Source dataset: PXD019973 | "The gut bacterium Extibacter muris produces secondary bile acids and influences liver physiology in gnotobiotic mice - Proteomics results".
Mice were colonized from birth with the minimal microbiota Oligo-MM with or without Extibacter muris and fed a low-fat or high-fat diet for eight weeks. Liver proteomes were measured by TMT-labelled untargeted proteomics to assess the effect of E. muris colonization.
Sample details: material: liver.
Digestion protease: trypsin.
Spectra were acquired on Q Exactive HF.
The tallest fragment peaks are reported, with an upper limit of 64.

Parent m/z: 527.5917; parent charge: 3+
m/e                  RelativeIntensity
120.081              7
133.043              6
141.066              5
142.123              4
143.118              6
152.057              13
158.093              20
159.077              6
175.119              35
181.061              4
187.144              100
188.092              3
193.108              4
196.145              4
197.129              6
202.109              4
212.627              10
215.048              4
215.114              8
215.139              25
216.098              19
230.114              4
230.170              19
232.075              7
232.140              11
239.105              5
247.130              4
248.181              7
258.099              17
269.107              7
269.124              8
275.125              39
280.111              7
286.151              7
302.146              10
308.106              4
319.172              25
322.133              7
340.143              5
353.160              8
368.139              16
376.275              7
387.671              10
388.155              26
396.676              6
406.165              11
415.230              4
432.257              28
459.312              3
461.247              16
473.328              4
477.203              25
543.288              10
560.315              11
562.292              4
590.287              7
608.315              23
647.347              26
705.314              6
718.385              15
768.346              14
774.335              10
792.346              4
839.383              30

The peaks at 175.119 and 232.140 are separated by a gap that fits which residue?
The difference is 57.021, which corresponds to glycine (G), residue mass 57.021.

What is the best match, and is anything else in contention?
HHMALDSAASQLSGR
Estimated confidence: 99%

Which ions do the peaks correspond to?
175.12 (y1); 232.14 (y2); 319.17 (y3); 432.26 (y4); 560.32 (y5); 647.35 (y6); 718.39 (y7); 275.13 (b2); 406.17 (b3); 477.20 (b4); 239.11 (b4++); 590.29 (b5); 705.31 (b6); 353.16 (b6++); 792.35 (b7); 396.68 (b7++); 158.09 (y1-NH3); 215.11 (y2-NH3); 302.15 (y3-NH3); 415.23 (y4-NH3); 543.29 (y5-NH3); 388.16 (b3-H2O); 774.34 (b7-H2O); 387.67 (b7-H2O++); 247.13 (a2); 562.29 (a5); 141.07 (internal SA-H2O); 159.08 (internal SA); 216.10 (internal SQ); 230.11 (internal SAA); 269.11 (internal HM); 340.14 (internal HMA)

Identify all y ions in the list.
y1, y2, y3, y4, y5, y6 and y7.

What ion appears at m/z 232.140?
The annotation at m/z 232.140 is y2, which stands for the last 2 residues (GR), charge 1+.